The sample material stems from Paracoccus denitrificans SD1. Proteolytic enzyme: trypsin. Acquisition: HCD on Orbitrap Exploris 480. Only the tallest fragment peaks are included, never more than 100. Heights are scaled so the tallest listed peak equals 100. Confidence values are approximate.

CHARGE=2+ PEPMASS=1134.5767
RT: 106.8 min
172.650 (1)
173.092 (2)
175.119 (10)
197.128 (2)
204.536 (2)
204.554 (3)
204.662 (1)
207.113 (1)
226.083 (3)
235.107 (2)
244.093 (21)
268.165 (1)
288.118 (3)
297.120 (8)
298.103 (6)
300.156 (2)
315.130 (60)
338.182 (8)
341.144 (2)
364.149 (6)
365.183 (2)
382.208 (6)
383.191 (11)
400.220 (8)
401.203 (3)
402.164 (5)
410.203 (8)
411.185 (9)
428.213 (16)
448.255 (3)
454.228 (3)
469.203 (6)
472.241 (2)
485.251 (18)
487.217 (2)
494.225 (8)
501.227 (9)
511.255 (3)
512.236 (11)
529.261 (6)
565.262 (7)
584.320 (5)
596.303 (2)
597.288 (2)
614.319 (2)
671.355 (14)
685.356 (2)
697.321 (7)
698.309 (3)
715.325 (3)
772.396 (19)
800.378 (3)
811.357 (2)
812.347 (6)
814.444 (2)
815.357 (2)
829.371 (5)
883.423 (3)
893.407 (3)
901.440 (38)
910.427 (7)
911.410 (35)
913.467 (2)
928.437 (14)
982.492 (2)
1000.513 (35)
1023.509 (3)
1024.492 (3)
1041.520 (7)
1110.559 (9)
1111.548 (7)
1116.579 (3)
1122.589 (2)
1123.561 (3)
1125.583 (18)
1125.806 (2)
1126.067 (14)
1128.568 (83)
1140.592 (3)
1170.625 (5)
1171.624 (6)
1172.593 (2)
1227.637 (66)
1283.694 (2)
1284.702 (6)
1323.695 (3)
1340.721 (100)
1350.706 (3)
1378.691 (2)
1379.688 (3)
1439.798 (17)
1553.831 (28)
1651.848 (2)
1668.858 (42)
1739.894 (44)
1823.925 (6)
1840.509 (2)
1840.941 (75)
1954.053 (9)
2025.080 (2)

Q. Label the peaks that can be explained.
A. 175.119 = y1; 338.182 = y2; 485.251 = y3; 584.320 = y4; 671.355 = y5; 772.396 = y6; 901.440 = y7; 1000.513 = y8; 1128.568 = y9; 1227.637 = y10; 614.319 = y10^2+; 1340.721 = y11; 1439.798 = y12; 1553.831 = y13; 1668.858 = y14; 1739.894 = y15; 1840.941 = y16; 2025.080 = y18; 244.093 = b2; 315.130 = b3; 428.213 = b4; 529.261 = b5; 715.325 = b7; 829.371 = b8; 928.437 = b9; 1041.520 = b10; 1140.592 = b11; 883.423 = y7-H2O; 982.492 = y8-H2O; 1110.559 = y9-H2O; 1111.548 = y9-NH3; 1323.695 = y11-NH3; 1823.925 = y16-NH3; 226.083 = b2-H2O; 297.120 = b3-H2O; 298.103 = b3-NH3; 410.203 = b4-H2O; 411.185 = b4-NH3; 511.255 = b5-H2O; 512.236 = b5-NH3; 697.321 = b7-H2O; 811.357 = b8-H2O; 812.347 = b8-NH3; 910.427 = b9-H2O; 911.410 = b9-NH3; 1023.509 = b10-H2O; 1024.492 = b10-NH3; 1122.589 = b11-H2O; 1123.561 = b11-NH3; 400.220 = a4; 1125.583 = parent-H2O^2+; 1126.067 = parent-NH3^2+; 173.092 = TA internal; 288.118 = TAD internal; 300.156 = DAI internal; 401.203 = DAIT internal; 402.164 = TADN internal

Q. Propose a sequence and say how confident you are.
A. QDAITADNVLVQVETSVFYR (99%)

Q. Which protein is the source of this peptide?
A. SPFH domain, Band 7 family protein (Pden_0057, A1AY30), residues 81 to 100.

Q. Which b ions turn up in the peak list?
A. b2, b3, b4, b5, b7, b8, b9, b10 and b11.

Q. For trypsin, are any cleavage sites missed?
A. The peptide contains none.